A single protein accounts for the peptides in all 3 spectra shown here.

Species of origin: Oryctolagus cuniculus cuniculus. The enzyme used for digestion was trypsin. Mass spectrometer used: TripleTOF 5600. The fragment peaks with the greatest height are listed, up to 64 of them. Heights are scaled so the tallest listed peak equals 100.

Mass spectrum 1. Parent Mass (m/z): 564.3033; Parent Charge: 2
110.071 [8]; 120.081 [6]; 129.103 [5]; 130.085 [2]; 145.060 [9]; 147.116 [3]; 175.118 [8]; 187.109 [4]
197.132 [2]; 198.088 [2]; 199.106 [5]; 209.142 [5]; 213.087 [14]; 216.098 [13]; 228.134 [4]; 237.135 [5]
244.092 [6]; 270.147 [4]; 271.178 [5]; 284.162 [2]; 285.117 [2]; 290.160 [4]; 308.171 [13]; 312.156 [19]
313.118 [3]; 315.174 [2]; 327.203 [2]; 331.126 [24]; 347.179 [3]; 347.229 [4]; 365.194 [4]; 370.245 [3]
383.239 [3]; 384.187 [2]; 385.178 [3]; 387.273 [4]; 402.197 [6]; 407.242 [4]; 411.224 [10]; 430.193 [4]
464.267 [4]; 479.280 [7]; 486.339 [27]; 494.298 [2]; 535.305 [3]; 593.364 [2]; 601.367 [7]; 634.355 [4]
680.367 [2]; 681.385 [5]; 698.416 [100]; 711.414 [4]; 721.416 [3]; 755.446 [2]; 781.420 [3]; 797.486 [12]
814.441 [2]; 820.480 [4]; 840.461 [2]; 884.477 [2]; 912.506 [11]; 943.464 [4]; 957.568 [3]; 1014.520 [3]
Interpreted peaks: 698.42 -> y6; 486.34 -> y4; 331.13 -> b4; 312.16 -> internal DVP; 213.09 -> internal PD; 216.10 -> b3; 797.49 -> y7; 912.51 -> y8; 411.22 -> internal VPDV; 145.06 -> b2; 175.12 -> y1; 601.37 -> y5; 244.09 -> internal GAD; 402.20 -> a5; 271.18 -> y2-17; 681.39 -> y6-17; 430.19 -> b5; 387.27 -> y3; 313.12 -> b4-18; 370.25 -> y3-17; 198.09 -> b3-18
Call: SGADVPDVVLR
Confidence: 99%

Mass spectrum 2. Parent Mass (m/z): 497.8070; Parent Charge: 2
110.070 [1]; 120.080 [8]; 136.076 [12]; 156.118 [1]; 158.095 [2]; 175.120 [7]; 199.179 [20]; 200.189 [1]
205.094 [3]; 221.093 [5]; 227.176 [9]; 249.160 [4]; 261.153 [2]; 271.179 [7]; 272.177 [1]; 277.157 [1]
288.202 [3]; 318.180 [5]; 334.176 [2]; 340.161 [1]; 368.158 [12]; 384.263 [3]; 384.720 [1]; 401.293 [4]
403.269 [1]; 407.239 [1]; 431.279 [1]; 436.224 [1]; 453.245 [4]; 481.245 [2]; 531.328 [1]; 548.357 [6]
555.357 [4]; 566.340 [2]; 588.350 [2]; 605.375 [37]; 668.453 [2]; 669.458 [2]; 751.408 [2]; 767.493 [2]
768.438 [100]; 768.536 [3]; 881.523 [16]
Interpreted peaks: 768.44 -> y6; 605.38 -> y5; 199.18 -> a2; 881.52 -> y7; 368.16 -> internal YGF; 136.08 -> imm. Y; 227.18 -> b2; 120.08 -> imm. F; 271.18 -> y2-17; 175.12 -> y1; 548.36 -> y4; 318.18 -> internal GFL; 221.09 -> internal YG; 401.29 -> y3; 384.26 -> y3-17; 288.20 -> y2; 481.25 -> internal LYGF; 588.35 -> y5-17; 334.18 -> internal LYG; 158.10 -> y1-17; 751.41 -> y6-17; 531.33 -> y4-17; 384.72 -> y6^2
Call: LLYGFLIR
Confidence: 99%

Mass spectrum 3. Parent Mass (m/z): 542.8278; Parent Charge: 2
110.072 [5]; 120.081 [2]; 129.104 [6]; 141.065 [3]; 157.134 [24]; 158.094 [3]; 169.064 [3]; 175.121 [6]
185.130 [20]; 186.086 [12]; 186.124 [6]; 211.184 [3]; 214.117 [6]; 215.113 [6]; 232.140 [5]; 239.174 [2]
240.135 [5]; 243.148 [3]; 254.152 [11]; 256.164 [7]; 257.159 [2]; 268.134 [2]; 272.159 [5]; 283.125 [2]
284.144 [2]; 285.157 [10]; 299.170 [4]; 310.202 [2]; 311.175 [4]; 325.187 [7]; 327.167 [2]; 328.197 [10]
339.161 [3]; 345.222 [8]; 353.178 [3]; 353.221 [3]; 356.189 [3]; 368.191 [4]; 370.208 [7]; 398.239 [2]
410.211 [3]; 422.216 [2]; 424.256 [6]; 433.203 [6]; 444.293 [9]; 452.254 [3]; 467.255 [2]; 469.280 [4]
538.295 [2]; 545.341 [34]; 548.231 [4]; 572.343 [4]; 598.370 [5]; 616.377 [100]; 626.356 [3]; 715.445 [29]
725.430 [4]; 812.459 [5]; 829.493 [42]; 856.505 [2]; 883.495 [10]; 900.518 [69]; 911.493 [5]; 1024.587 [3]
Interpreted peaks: 616.38 -> y6; 900.52 -> y9; 829.49 -> y8; 545.34 -> y5; 715.45 -> y7; 157.13 -> a2; 185.13 -> b2; 186.09 -> internal AN; 254.15 -> internal VAT-18; 285.16 -> internal ANV; 883.50 -> y9-17; 328.20 -> y3-17; 444.29 -> y4; 345.22 -> y3; 256.16 -> b3; 370.21 -> b4; 215.11 -> y2-17; 214.12 -> internal NV; 186.12 -> internal NV-28; 175.12 -> y1; 232.14 -> y2; 812.46 -> y8-17; 272.16 -> internal VAT; 598.37 -> y6-18; 469.28 -> b5; 299.17 -> internal LAN; 158.09 -> y1-17; 452.25 -> b5-17; 353.18 -> b4-17; 398.24 -> internal LANV
Call: ALANVATVLGR
Confidence: 99%

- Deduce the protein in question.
  Nicastrin (NCSTN, G1T7J5).

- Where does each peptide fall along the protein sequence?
  SGADVPDVVLR (362-372), ALANVATVLGR (444-454), LLYGFLIR (479-486).

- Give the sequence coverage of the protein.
  Residue count: 30 covered of 667 total (4%).